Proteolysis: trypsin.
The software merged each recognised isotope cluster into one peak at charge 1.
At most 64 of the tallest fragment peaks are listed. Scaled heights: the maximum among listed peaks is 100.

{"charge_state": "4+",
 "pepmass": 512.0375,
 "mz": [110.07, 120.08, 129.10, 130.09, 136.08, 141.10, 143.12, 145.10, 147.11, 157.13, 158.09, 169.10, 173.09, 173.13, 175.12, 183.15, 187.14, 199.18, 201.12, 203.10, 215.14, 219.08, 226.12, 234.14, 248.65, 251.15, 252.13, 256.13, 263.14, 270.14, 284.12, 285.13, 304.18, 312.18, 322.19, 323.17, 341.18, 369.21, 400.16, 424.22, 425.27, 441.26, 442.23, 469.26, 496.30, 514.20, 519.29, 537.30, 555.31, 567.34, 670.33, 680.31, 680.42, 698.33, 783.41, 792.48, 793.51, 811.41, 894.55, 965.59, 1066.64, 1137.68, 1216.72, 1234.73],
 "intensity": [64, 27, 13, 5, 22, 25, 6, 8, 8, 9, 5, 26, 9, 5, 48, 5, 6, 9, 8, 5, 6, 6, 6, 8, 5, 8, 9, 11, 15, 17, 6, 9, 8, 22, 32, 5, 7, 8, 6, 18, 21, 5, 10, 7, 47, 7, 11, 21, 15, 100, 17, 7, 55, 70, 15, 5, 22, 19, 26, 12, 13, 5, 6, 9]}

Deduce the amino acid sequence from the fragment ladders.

The precursor has m/z 512.0375 and charge 4+, which gives a neutral mass of 2044.121 Da.

y ions: C-terminus first, starting mass water plus a proton (19.018):
y1 175.12: +156.10 = R
y2 312.18: +137.06 = H
y3 425.27: +113.09 = L/I
y4 496.30: +71.03 = A
y5 567.34: +71.04 = A
y6 680.42: +113.08 = L/I
y7 793.51: +113.09 = L/I
y8 894.55: +101.04 = T
y9 965.59: +71.04 = A
y10 1066.64: +101.05 = T
y11 1137.68: +71.04 = A
y12 1234.73: +97.05 = P
Interval from the last y ion to the full peptide (MH+): 810.40 = an unassigned stretch

b series | from N-terminus | start H+ (1.007):
b(n) 322.19: +321.18 = an unassigned stretch
b(n) 469.26: +147.07 = F
b(n) 698.33: +229.07 = a gap, perhaps D + N
b(n) 811.41: +113.08 = L/I

Combined: {321.18}F{229.07}LPATATLLAALHR. These steps give only the mass of each gap. Read L as L or I.

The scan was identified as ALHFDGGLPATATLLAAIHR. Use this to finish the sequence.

Gap 321.18 -> ALH (321.180)
Gap 229.07 -> DGG (229.070)
The peptide's calculated mass is 2044.122 Da.

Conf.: confident
Ions assigned:
mz,ion
110.07,imm(H)
120.08,imm(F)
141.10,int PA-CO
145.10,int AT-CO
157.13,a2
158.09,y1-NH3
169.10,int PA
173.09,int AT
175.12,y1
187.14,int TL-CO
215.14,int TL
248.65,y4^2
251.15,int LH
270.14,int PAT
285.13,int HF
304.18,b3-H2O
312.18,y2
322.19,b3
341.18,int PATA
425.27,y3
441.26,a4
442.23,int PATAT
469.26,b4
496.30,y4
555.31,int PATATL
567.34,y5
670.33,a7
680.31,b7-H2O
680.42,y6
698.33,b7
783.41,a8
793.51,y7
811.41,b8
894.55,y8
965.59,y9
1066.64,y10
1137.68,y11
1216.72,y12-H2O
1234.73,y12